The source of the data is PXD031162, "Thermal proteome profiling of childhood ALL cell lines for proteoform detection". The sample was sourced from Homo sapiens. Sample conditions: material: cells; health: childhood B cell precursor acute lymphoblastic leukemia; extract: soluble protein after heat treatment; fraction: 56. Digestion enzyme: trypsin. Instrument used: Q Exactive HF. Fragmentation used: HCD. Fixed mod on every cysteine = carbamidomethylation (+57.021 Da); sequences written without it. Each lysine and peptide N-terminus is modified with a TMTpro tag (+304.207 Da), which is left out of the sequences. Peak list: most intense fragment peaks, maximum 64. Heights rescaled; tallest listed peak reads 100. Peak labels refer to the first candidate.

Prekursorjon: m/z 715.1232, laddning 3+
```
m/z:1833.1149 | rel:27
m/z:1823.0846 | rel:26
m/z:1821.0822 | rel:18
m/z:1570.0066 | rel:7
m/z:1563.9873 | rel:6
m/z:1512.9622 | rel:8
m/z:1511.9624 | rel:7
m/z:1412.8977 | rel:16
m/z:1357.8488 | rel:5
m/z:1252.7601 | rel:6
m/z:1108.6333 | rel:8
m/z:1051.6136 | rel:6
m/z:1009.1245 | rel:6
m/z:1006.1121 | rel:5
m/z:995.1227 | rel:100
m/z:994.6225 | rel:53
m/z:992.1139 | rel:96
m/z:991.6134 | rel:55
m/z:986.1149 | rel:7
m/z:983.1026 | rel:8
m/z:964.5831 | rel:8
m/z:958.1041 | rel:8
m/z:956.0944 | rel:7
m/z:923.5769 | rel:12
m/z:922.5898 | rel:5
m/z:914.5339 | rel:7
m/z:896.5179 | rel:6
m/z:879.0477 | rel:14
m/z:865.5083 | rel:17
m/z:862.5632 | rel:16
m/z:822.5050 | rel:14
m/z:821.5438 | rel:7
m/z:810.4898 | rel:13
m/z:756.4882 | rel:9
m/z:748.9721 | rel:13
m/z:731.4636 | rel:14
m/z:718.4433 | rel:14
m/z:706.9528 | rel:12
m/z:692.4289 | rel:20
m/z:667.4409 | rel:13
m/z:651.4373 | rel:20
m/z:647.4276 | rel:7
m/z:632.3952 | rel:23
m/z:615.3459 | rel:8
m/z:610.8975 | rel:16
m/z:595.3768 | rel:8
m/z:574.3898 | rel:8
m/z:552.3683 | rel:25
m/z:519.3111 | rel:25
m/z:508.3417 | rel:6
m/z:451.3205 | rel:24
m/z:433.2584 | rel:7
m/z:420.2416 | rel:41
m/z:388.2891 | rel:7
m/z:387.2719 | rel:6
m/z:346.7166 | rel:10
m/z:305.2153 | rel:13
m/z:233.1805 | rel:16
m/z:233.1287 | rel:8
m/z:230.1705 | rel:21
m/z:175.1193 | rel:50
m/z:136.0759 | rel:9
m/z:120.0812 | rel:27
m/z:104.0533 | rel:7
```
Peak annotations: 175.1193 (y1 +R) | 387.2719 (y3 +LV) | 647.4276 (y5 +FL) | 810.4898 (y6 +Y) | 923.5769 (y7 +I) | 1412.8977 (y9 +GK) | 706.9528 (y9(2+)) | 1511.9624 (y10 +V) | 756.4882 (y10(2+)) | 862.5632 (y12(2+) +VI) | 420.2416 (b1 +D) | 519.3111 (b2 +V) | 632.3952 (b3 +I) | 731.4636 (b4 +V) | 610.8975 (b6(2+) +GK) | 667.4409 (b7(2+) +I) | 748.9721 (b8(2+) +Y) | 822.5050 (b9(2+) +F) | 879.0477 (b10(2+) +L) | 120.0812 (imm F) | 136.0759 (imm Y) | 305.2153 (intact tag) | 1512.9622 (y10 M+1)
ID: DVIVGKIYFLLVR (confidence 0.99)
Measured neutral mass: 2142.348 Da | Stretches of unproven order: G5-K6, L11-V12